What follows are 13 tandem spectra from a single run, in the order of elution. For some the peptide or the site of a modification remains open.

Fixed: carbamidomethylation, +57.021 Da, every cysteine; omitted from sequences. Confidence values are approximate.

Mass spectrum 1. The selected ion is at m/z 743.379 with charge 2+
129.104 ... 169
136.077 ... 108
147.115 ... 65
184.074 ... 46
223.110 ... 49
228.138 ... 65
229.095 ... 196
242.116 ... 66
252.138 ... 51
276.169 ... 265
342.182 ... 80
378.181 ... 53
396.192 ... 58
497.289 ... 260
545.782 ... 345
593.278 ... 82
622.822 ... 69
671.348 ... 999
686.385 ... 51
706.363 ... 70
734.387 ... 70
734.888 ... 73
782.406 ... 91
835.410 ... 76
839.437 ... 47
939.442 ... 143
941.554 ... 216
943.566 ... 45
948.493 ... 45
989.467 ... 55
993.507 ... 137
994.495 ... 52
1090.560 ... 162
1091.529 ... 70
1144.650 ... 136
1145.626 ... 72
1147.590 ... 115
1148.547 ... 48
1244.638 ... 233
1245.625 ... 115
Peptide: SGPPGPPGGPGMPPGGR(+14.02) (35%); alternatively anything else (65%)
Fragment ions:
671.348: y15++
545.782: y12++
497.289: y5
1244.638: y14
1090.560: y12
993.507: y11
1147.590: y13
782.406: y8
622.822: y14++
242.116: b3
396.192: b5
989.467: b12
378.181: b5-H2O
252.138: int GPP
839.437: y9

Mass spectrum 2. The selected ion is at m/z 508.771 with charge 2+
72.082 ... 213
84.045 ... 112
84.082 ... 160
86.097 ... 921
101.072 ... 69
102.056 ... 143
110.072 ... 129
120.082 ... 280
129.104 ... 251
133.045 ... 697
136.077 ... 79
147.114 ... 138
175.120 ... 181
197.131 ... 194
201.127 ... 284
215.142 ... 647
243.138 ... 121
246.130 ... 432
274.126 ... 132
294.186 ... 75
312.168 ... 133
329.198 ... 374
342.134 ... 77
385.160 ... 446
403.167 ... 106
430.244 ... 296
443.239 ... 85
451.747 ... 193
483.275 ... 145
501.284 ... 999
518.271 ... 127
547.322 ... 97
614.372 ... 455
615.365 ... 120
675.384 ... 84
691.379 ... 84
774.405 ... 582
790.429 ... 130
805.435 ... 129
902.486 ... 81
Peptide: EICIATPGR (99%)
Fragment ions:
501.284: y5
86.097: immonium L/I
133.045: immonium C(cam)
215.142: a2
774.405: y7
614.372: y6
385.160: b3-H2O
246.130: int IC-CO
329.198: y3
430.244: y4
175.120: y1
483.275: y5-H2O
102.056: a1
312.168: y3-NH3
274.126: int IC
243.138: b2
84.045: immonium E-H2O
403.167: b3

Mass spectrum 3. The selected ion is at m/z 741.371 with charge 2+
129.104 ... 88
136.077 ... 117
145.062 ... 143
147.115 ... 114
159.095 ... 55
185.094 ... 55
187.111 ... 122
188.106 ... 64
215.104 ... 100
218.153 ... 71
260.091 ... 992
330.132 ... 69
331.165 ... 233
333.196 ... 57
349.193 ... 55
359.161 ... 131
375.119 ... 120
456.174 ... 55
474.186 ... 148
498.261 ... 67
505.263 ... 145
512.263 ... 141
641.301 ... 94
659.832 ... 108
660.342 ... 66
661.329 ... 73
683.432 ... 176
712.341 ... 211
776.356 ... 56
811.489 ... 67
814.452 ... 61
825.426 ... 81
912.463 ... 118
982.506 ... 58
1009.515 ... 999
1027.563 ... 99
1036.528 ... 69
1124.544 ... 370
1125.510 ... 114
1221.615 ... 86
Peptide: YPGQTLQTEMWK (90%)
Fragment ions:
136.077: immonium Y
147.115: y1
659.832: y11++
129.104: y1-H2O
1221.615: y10
1036.528: y8
660.342: b6
333.196: y2
159.095: immonium W

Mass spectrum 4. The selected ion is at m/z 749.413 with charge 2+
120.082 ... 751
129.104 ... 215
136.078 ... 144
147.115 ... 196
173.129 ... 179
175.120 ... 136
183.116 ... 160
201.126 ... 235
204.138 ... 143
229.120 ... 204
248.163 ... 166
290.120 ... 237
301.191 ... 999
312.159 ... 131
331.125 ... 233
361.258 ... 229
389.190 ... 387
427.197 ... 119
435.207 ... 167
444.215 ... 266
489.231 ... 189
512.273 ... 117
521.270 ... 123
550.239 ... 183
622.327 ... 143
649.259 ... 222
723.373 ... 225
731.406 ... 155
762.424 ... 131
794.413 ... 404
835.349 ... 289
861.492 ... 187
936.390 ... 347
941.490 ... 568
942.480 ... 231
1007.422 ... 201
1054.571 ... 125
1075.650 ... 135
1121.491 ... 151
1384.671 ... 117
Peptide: SSFTTIVTYHLTK (50%); alternatively anything else (50%)
Fragment ions:
120.082: immonium F
147.115: y1
861.492: y7
248.163: y2
136.078: immonium Y
762.424: y6

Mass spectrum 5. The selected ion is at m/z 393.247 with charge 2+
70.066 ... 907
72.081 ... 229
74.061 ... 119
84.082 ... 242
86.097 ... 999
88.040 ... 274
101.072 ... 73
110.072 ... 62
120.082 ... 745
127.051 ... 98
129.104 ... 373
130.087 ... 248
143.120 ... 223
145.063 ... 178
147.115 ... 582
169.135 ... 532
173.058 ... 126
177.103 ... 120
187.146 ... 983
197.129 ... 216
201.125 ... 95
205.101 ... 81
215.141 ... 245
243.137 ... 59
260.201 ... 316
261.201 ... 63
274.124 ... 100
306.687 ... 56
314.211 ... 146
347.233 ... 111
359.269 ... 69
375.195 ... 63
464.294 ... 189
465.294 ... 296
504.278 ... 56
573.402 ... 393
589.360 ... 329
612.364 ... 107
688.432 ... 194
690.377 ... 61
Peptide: PVLESLK (95%)
Fragment ions:
86.097: immonium L/I
70.066: immonium P
147.115: y1
169.135: a2
129.104: y1-H2O
589.360: y5
260.201: y2
130.087: y1-NH3
215.141: int LE-CO
84.082: immonium K-NH3
72.081: immonium V
197.129: b2
688.432: y6
347.233: y3
201.125: int SL
243.137: int LE

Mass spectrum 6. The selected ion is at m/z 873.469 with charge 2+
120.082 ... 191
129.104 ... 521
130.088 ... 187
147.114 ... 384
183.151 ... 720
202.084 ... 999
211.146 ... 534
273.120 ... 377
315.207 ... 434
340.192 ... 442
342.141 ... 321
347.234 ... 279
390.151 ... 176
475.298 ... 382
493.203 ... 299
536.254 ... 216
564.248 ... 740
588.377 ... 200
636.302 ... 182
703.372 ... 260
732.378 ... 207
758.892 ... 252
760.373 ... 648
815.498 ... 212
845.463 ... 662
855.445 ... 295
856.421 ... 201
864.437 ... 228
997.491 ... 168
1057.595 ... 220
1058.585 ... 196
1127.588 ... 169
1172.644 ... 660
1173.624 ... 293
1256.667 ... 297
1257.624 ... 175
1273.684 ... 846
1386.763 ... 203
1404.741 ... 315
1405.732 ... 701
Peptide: SNASLTNN(+0.98)QNLIQSLK (60%); alternatively SNASLTN(+0.98)NQNLIQSLK (15%); alternatively SNASLTNNQ(+0.98)NLIQSLK (15%); alternatively SNASLTNNQN(+0.98)LIQSLK (5%)
Positional isomers that this scan does not fully resolve.
Fragment ions for the first candidate:
202.084: b2
1273.684: y11
1172.644: y10
129.104: y1-H2O
147.114: y1
475.298: y4
273.120: b3
342.141: b4-H2O
1256.667: y11-NH3
347.234: y3
864.437: p-H2O++
815.498: y7
1386.763: y12
588.377: y5
1058.585: y9
130.088: y1-NH3

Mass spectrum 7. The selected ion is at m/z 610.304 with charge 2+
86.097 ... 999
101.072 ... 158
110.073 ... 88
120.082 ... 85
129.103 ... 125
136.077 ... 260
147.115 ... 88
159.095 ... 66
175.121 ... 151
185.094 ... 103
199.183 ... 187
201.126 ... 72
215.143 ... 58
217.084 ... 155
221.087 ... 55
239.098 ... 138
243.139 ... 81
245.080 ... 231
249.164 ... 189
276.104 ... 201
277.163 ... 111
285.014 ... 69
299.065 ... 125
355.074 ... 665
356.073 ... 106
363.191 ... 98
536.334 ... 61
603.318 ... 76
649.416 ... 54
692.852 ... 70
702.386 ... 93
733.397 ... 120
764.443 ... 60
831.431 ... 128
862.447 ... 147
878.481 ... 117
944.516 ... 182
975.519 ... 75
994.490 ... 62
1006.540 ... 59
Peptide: DEIEAWISEK (99%)
Fragment ions:
86.097: immonium L/I
245.080: b2
217.084: a2
862.447: y7
129.103: y1-H2O
733.397: y6
363.191: y3
147.115: y1
975.519: y8
159.095: immonium W

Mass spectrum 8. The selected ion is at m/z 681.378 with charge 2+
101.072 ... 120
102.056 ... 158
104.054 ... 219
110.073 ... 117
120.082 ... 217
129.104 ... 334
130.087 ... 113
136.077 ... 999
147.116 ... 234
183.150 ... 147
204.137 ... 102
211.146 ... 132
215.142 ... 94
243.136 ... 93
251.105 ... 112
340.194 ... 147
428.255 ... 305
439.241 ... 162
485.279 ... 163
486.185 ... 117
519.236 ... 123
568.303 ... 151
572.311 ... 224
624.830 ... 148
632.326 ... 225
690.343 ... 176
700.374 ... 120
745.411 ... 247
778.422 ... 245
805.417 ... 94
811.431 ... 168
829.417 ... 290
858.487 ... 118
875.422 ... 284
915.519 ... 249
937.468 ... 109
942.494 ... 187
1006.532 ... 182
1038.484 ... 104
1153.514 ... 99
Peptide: IPTIDAEAYAIGK (80%); alternatively anything else (20%)
Fragment ions:
136.077: immonium Y
129.104: y1-H2O
147.116: y1
811.431: b8
102.056: immonium E
624.830: y12++
183.150: a2
211.146: b2
130.087: y1-NH3
937.468: y9
204.137: y2
805.417: y8-NH3

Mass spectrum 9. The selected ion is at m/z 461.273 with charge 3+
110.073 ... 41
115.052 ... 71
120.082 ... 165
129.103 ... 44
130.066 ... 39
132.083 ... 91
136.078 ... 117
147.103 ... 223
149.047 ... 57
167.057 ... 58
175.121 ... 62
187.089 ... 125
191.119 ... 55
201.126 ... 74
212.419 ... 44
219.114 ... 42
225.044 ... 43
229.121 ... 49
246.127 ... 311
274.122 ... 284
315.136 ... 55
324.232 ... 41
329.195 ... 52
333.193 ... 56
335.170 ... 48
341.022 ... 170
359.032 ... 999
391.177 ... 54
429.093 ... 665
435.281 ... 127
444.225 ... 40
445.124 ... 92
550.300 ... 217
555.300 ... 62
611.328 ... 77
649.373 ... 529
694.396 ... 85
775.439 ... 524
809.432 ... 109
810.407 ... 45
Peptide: IPLLLYPQDGPR (70%); alternatively anything else (30%)
Fragment ions:
136.078: immonium Y
175.121: y1
329.195: y3
335.170: y6++
324.232: b3
444.225: y4

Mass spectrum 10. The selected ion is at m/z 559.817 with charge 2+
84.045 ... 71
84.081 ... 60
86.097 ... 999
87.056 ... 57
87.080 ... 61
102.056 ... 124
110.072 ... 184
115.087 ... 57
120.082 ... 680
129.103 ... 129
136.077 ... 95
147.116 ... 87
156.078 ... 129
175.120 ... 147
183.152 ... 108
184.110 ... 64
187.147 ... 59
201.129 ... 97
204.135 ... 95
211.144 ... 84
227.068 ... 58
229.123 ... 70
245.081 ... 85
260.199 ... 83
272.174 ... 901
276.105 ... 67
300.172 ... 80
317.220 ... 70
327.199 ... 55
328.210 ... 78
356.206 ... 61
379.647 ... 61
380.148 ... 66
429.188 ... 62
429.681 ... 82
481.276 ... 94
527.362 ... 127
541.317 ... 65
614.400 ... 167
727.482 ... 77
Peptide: EDFLSPLLGK (90%)
Fragment ions:
86.097: immonium L/I
120.082: immonium F
614.400: y6
129.103: y1-H2O
527.362: y5
102.056: a1
204.135: y2
147.116: y1
245.081: b2
727.482: y7
84.045: immonium E-H2O
317.220: y3
84.081: immonium K-NH3
227.068: b2-H2O

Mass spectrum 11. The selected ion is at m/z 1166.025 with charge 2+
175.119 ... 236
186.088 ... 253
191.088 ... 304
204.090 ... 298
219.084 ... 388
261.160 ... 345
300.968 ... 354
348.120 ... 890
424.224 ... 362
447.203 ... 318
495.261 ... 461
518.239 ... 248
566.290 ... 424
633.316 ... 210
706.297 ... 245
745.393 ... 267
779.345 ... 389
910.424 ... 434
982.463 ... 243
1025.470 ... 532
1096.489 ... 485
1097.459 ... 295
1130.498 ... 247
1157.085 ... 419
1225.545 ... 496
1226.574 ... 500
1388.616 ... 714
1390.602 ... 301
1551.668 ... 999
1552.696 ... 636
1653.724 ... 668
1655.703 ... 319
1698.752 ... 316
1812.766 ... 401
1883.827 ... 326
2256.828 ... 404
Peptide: SMEVANFYYEADCLAAAYGGK via the M+1 peak (99%)
Fragment ions:
1551.668: y14
348.120: b3
1388.616: y13
1025.470: y10
1225.545: y12
1096.489: y11
495.261: y5
566.290: y6
1812.766: y16
779.345: b7
219.084: b2
424.224: y4
261.160: y3
1883.827: y17
1698.752: y15
191.088: a2
186.088: int AN

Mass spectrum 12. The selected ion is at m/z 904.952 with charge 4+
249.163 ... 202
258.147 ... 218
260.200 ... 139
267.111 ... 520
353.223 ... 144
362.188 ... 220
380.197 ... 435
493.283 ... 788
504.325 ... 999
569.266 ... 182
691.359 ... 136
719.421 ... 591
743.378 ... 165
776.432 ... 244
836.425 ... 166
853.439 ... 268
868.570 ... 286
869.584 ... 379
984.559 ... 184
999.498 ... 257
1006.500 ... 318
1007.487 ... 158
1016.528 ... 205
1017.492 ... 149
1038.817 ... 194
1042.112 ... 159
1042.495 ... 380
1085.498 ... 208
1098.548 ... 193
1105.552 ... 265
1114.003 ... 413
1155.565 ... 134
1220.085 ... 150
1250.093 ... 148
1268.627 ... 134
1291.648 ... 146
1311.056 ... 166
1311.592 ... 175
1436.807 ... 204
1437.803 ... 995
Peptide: HELLPSVN(+0.98)DITAVGPAHFYATNDHYFSDPFLK (75%); alternatively HELLPSVNDITAVGPAHFYATN(+0.98)DHYFSDPFLK (10%); alternatively anything else (15%)
Positional isomers that this scan does not fully resolve.
Fragment ions for the first candidate:
504.325: y4
493.283: b4
267.111: b2
380.197: b3
1114.003: y19++
1006.500: b9
853.439: y7
999.498: y8-NH3
776.432: b7
362.188: b3-H2O
1085.498: y18++
1016.528: y8
836.425: y7-NH3
1291.648: b12
260.200: y2
1268.627: y10

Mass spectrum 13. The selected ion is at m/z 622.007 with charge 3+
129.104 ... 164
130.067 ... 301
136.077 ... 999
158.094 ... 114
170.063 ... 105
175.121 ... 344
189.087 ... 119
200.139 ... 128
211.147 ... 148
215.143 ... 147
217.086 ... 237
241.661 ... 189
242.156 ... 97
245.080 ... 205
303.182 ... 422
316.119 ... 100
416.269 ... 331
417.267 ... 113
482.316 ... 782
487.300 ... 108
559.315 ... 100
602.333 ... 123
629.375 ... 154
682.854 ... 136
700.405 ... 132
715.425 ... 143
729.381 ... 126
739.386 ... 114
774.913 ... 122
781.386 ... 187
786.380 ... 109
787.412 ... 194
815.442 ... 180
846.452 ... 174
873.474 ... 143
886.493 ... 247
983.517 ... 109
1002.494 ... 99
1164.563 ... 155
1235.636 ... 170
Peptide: KPLWFDVYDAFPPLR (99%)
Fragment ions:
136.077: immonium Y
482.316: y4
175.121: y1
886.493: b7
787.412: b6
241.661: y4++
815.442: y7
1164.563: b9
629.375: y5
700.405: y6
158.094: y1-NH3

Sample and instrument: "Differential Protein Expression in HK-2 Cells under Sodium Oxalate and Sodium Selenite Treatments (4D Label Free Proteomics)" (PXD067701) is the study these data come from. Sampled organism(s): Homo sapiens. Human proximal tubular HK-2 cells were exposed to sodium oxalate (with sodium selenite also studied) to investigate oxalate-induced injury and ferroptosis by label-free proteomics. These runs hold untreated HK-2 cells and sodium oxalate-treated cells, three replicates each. Experimental condition: strain: HK-2; material: cells; treatment: sodium oxalate. Protease: trypsin. Fragmentation was carried out by HCD, with Q Exactive as the instrument.